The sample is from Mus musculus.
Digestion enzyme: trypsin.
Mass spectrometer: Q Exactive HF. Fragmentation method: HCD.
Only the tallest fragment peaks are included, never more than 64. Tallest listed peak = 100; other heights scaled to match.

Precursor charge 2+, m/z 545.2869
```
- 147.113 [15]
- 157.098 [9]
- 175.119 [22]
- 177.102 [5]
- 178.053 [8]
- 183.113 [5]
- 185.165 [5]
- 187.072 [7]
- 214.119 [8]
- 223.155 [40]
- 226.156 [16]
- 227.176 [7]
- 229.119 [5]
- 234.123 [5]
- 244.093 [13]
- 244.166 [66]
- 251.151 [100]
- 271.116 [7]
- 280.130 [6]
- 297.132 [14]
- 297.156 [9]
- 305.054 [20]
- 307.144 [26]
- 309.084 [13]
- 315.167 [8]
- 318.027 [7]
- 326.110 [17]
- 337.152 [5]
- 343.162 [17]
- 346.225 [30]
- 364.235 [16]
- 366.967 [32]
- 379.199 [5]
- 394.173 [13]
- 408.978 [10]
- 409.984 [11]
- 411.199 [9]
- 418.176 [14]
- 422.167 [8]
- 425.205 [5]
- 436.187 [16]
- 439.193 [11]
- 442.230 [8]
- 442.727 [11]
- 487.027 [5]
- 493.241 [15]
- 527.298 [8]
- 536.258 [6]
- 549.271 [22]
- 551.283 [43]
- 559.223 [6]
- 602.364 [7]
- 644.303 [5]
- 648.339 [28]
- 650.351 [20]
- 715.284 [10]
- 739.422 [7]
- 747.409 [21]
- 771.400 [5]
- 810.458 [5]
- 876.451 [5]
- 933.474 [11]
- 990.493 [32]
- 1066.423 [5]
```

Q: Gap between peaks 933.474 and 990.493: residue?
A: The two peaks differ by 57.019; this matches glycine (G), residue mass 57.021.

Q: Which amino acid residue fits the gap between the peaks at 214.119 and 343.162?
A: That is a gap of 129.043, so it matches glutamate (E) (residue mass 129.043).

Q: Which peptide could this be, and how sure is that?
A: VGGEVVIEC[Carbamidomethyl]K
Confidence: confident, 99%

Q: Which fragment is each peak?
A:
m/z 147.113: y1
m/z 307.144: y2
m/z 436.187: y3
m/z 549.271: y4
m/z 648.339: y5
m/z 747.409: y6
m/z 876.451: y7
m/z 933.474: y8
m/z 990.493: y9
m/z 157.098: b2
m/z 214.119: b3
m/z 343.162: b4
m/z 442.230: b5
m/z 418.176: y3-H2O
m/z 315.167: a4
m/z 244.093: internal GGE

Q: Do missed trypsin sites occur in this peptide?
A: None present.

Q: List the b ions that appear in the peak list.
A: b2, b3, b4 and b5.

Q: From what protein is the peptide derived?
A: Contactin-4 (Cntn4, Q69Z26), residues 421 to 430.

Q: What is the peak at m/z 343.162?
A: At m/z 343.162: b4, corresponding to the first 4 residues (VGGE), charge 1+.